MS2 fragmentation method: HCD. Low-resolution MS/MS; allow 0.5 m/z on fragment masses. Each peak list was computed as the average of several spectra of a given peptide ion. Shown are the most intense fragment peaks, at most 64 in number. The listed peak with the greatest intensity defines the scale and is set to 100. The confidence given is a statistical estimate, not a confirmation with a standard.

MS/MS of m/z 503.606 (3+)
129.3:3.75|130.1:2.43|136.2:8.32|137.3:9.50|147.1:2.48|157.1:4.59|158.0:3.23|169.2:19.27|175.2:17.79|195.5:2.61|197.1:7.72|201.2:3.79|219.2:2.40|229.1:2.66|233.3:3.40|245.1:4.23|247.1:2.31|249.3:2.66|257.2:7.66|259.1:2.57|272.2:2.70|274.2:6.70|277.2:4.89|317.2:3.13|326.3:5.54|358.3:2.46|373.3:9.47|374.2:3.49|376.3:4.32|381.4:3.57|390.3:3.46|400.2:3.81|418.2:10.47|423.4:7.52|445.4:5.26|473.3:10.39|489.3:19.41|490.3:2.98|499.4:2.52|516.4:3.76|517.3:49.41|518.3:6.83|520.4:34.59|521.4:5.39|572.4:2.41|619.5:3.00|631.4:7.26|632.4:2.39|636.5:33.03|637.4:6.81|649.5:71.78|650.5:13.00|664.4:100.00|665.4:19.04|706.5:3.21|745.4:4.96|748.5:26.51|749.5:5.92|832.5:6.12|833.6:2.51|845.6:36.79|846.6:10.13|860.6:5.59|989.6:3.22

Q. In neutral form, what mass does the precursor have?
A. Neutral mass: 1507.796 Da; formula: (m/z − 1.00728) × 3.

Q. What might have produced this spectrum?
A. RC[+57.0215]TVFPVEFVVR (confidence 99%)

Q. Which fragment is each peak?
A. 175.2 = y1; 259.1 = b4++; 274.2 = y2; 317.2 = b2; 373.3 = y3; 381.4 = b6++; 390.3 = a3; 400.2 = b3-H2O; 418.2 = b3; 423.4 = y7++; 489.3 = a4; 517.3 = b4; 518.3 = b4 isotope; 520.4 = y4; 521.4 = y4 isotope; 631.4 = y5-H2O; 649.5 = y5; 650.5 = y5 isotope; 664.4 = b5; 665.4 = b5 isotope; 748.5 = y6; 749.5 = y6 isotope; 845.6 = y7; 846.6 = y7 isotope; 860.6 = b7; 989.6 = b8

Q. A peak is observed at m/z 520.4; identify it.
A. The ion y4 gives the peak at m/z 520.4; it corresponds to the last 4 residues (FVVR), charge 1+.

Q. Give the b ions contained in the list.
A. b2, b3, b4, b5, b6, b7 and b8.

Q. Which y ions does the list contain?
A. y1, y2, y3, y4, y5, y6 and y7.

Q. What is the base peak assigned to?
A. m/z 664.4 corresponds to b5, i.e. the first 5 residues (RCTVF), charge 1+.